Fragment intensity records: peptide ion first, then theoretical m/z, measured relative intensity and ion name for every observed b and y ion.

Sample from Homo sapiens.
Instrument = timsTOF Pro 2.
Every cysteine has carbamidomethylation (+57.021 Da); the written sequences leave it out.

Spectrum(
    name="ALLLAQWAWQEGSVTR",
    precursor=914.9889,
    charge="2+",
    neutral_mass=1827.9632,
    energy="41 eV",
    Mz=[276.167, 298.213, 411.297, 482.334, 519.289, 610.392, 648.331, 776.390, 796.472, 867.509, 962.469, 1033.506, 1053.588, 1181.647, 1219.585, 1347.644, 1418.681],
    rel_int=[80, 39, 73, 58, 100, 69, 55, 23, 55, 16, 25, 69, 54, 91, 61, 52, 53],
    annotation=["y2", "b3", "b4", "b5", "y5", "b6", "y6", "y7", "b7", "b8", "y8", "y9", "b9", "b10", "y10", "y11", "y12"]
)

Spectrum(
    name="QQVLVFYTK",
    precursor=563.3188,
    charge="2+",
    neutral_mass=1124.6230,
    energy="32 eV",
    Mz=[248.160, 356.193, 411.224, 558.292, 657.361, 770.445, 869.513, 878.477, 997.572],
    rel_int=[100, 88, 89, 26, 57, 97, 32, 58, 43],
    annotation=["y2", "b3", "y3", "y4", "y5", "y6", "y7", "b7", "y8"]
)

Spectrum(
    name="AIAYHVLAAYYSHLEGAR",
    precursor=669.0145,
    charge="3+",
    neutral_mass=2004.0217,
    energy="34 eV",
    Mz=[246.156, 256.166, 432.220, 545.304, 548.265, 583.783, 655.356, 675.844, 682.363, 725.378, 730.870, 769.395, 787.412, 793.907, 839.477, 875.439, 910.515, 932.458, 967.500, 1073.578, 1095.522, 1236.641, 1350.680, 1449.749],
    rel_int=[64, 31, 100, 36, 5, 5, 40, 61, 57, 75, 57, 43, 5, 53, 39, 77, 30, 64, 38, 26, 51, 35, 36, 34],
    annotation=["y2", "b3", "y4", "y5", "y9++", "y10++", "b6", "y12++", "y6", "y13++", "b13++", "y7", "b14++", "y14++", "b8", "y15++", "b9", "y8", "y17++", "b10", "y9", "b11", "y12", "y13"]
)

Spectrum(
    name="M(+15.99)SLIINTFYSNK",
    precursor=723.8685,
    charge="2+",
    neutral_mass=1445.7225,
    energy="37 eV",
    Mz=[235.075, 348.159, 348.188, 461.243, 511.251, 574.327, 658.320, 688.370, 759.367, 789.417, 873.410, 986.494, 1099.549, 1099.578, 1212.662],
    rel_int=[83, 100, 43, 80, 82, 90, 39, 76, 53, 34, 62, 79, 25, 61, 30],
    annotation=["b2", "b3", "y3", "b4", "y4", "b5", "y5", "b6", "y6", "b7", "y7", "y8", "b9", "y9", "y10"]
)

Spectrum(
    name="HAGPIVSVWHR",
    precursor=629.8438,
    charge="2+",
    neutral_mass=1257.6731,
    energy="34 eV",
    Mz=[209.103, 476.262, 498.257, 597.326, 684.358, 783.426, 947.510, 993.563, 1050.584, 1084.569, 1121.621],
    rel_int=[76, 94, 51, 49, 26, 64, 56, 61, 100, 54, 87],
    annotation=["b2", "b5", "y3", "y4", "y5", "y6", "b9", "y8", "y9", "b10", "y10"]
)

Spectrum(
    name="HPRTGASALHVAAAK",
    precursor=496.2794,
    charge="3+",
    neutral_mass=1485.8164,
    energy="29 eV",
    Mz=[289.187, 298.679, 360.224, 459.293, 514.773, 549.289, 564.307, 596.352, 599.826, 635.344, 675.386, 707.358, 709.436, 778.395, 780.473, 891.480, 938.542],
    rel_int=[63, 70, 61, 93, 93, 47, 100, 62, 78, 77, 59, 77, 32, 55, 72, 74, 21],
    annotation=["y3", "y6++", "y4", "y5", "b10++", "b5", "b11++", "y6", "b12++", "b13++", "y14++", "b7", "y7", "b8", "y8", "b9", "y10"]
)

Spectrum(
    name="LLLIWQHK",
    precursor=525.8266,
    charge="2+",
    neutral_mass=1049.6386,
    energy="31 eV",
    Mz=[227.175, 284.172, 340.259, 412.230, 453.344, 598.310, 711.394, 824.478, 937.562],
    rel_int=[54, 56, 43, 25, 41, 100, 95, 97, 36],
    annotation=["b2", "y2", "b3", "y3", "b4", "y4", "y5", "y6", "y7"]
)

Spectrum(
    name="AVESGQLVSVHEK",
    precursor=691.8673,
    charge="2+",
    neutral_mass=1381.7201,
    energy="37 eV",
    Mz=[276.155, 300.155, 387.187, 413.214, 572.267, 599.315, 685.352, 698.383, 811.467, 871.452, 939.526, 996.547, 1083.579, 1212.622, 1236.622],
    rel_int=[73, 93, 73, 73, 75, 100, 74, 31, 52, 29, 27, 31, 56, 72, 24],
    annotation=["y2", "b3", "b4", "y3", "b6", "y5", "b7", "y6", "y7", "b9", "y8", "y9", "y10", "y11", "b12"]
)